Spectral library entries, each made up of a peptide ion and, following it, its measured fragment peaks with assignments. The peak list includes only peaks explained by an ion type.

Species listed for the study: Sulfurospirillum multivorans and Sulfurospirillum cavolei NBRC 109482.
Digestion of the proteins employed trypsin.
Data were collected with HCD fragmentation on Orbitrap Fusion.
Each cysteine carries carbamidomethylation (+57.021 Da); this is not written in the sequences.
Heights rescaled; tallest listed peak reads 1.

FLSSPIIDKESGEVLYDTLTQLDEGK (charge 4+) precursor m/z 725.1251
120.081 / 0.66 = Imm-F
129.102 / 0.17 = y1-H2O
136.076 / 0.65 = Imm-Y
147.113 / 0.08 = y1
183.149 / 0.09 = int PI-CO
186.124 / 0.15 = y2-H2O
187.144 / 0.09 = int TL-CO
204.134 / 0.19 = y2
211.144 / 0.07 = int PI
213.160 / 0.06 = int VL
215.139 / 0.10 = int TL
217.082 / 0.09 = int ES
229.118 / 0.06 = int ID
230.113 / 0.13 = int TQ
233.165 / 0.78 = a2
261.160 / 0.39 = b2
279.097 / 0.11 = int YD
315.166 / 0.11 = y3-H2O
333.177 / 0.16 = y3
348.192 / 0.08 = b3
362.135 / 0.13 = int YDT-H2O
380.145 / 0.09 = int YDT
392.182 / 0.08 = int LYD
417.213 / 0.10 = b4-H2O
448.204 / 0.31 = y4
561.288 / 0.34 = y5
671.337 / 0.06 = y6-H2O
672.319 / 0.12 = y6-NH3
689.347 / 0.27 = y6
702.357 / 0.17 = b13++
751.891 / 0.12 = b14++
772.387 / 0.06 = y7-H2O
790.395 / 1.00 = y7
903.479 / 0.25 = y8
1004.527 / 0.20 = y9
1101.543 / 0.10 = y10-H2O
1119.554 / 0.25 = y10
1264.606 / 0.10 = y11-H2O
1282.616 / 0.13 = y11
1403.706 / 0.08 = b13
1502.776 / 0.07 = b14
Posterior probability: 99%

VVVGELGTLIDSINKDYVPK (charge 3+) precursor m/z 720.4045
129.102 / 0.09 = y1-H2O
136.076 / 0.04 = Imm-Y
147.113 / 0.07 = y1
157.097 / 0.08 = int VG
171.149 / 1.00 = a2
187.071 / 0.03 = int GE
199.144 / 0.74 = b2
226.155 / 0.11 = y2-H2O
244.165 / 0.92 = y2
254.150 / 0.05 = int LGT-H2O
272.160 / 0.03 = int LGT
286.140 / 0.16 = int VGE
298.212 / 0.05 = b3
300.155 / 0.05 = int GEL
343.234 / 0.06 = y3
355.234 / 0.02 = b4
385.208 / 0.05 = int VVGE
385.245 / 0.03 = int LGTL
399.224 / 0.06 = int VGEL
506.297 / 0.08 = y4
702.891 / 0.04 = y12++
753.415 / 0.04 = y13++
753.916 / 0.04 = y13++ isotope
781.925 / 0.16 = y14++
838.468 / 0.11 = y15++
863.463 / 0.05 = y7
902.989 / 0.05 = y16++
922.495 / 0.03 = y17-H2O++
931.499 / 0.26 = y17++
972.028 / 0.03 = y18-H2O++
981.034 / 0.26 = y18++
1030.570 / 0.03 = y19++
1063.579 / 0.09 = y9
1178.606 / 0.16 = y10
1291.690 / 0.13 = y11
1404.775 / 0.05 = y12
1562.838 / 0.04 = y14
Posterior probability: 99%

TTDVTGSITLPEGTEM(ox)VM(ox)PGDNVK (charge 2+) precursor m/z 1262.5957
300.119 / 0.09 = b3-H2O
316.150 / 0.06 = int TDV
318.129 / 0.24 = b3
359.193 / 0.06 = int TGSI
360.224 / 0.07 = y3
389.203 / 0.10 = a4
399.187 / 0.07 = b4-H2O
417.198 / 0.16 = b4
500.235 / 0.14 = b5-H2O
518.246 / 0.14 = b5
557.256 / 0.10 = b6-H2O
575.268 / 0.08 = b6
629.326 / 0.89 = y6
644.289 / 0.24 = b7-H2O
662.300 / 0.15 = b7
712.363 / 0.09 = y7-CH4SO
757.373 / 0.27 = b8-H2O
768.340 / 0.09 = y14++
775.384 / 0.14 = b8
776.360 / 0.24 = y7
858.421 / 0.42 = b9-H2O
876.432 / 0.15 = b9
971.505 / 0.27 = b10-H2O
989.516 / 0.12 = b10
1022.467 / 0.07 = y9
1245.576 / 0.06 = y12-CH4SO
1309.578 / 0.11 = y12
1471.674 / 0.63 = y14-CH4SO
1517.662 / 0.09 = y14-H2O
1535.672 / 1.00 = y14
1648.756 / 0.08 = y15
1685.805 / 0.09 = y16-CH4SO
1749.802 / 0.11 = y16
Posterior probability: 99%